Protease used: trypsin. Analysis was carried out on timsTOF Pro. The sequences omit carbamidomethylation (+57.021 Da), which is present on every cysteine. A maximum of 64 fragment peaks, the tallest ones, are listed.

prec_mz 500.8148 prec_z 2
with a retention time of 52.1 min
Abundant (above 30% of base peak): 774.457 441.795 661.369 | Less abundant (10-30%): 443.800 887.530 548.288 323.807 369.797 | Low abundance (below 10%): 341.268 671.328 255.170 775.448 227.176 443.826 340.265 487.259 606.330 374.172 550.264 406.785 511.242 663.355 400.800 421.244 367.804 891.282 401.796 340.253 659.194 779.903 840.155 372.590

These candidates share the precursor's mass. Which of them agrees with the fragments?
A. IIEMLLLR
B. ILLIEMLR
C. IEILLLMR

Choice B (ILLIEMLR). Totals of matched b and y ions: 4 for A, 6 for B and 1 for C.

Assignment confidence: 0.99
Fragment annotation:
b2: 227.176
b3: 340.265
IEM internal: 374.172
LIEM internal: 487.259
y4: 548.288
y5: 661.369
y6: 774.457
y7: 887.530